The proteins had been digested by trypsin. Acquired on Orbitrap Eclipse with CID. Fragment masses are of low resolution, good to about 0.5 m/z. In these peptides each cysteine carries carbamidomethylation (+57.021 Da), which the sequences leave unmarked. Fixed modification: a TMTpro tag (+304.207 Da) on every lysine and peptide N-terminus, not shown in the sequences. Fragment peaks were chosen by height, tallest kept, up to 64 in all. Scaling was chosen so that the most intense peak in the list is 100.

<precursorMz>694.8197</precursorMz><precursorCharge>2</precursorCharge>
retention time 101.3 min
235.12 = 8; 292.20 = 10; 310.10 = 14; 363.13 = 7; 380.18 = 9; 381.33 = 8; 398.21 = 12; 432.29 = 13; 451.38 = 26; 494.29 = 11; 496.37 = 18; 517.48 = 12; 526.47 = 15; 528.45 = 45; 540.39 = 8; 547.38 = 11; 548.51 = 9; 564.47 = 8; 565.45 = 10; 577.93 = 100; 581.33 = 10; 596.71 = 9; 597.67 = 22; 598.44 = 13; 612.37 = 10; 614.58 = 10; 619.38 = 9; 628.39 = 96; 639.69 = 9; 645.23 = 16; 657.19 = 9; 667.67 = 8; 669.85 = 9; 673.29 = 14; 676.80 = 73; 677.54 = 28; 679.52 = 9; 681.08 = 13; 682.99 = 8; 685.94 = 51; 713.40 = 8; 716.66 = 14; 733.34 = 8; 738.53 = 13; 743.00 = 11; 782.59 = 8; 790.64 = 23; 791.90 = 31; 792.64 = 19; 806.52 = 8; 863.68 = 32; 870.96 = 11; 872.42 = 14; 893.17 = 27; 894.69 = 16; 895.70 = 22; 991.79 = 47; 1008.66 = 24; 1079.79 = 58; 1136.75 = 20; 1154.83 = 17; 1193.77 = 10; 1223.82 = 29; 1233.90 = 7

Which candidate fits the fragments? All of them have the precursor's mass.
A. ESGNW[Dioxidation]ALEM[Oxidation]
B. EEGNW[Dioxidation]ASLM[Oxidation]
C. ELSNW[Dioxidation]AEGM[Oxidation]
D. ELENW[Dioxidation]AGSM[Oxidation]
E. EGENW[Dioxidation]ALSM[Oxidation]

Answer: D
b and y ions matched: 2 for A, 1 for B, 2 for C, 10 for D and 2 for E.

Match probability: 0.90
Ions assigned:
292.20,y3-H2O
310.10,y3
363.13,y4-H2O
547.38,b2
676.80,b3
685.94,p-H2O++
713.40,y6
790.64,b4
1008.66,b5
1079.79,b6
1136.75,b7
1223.82,b8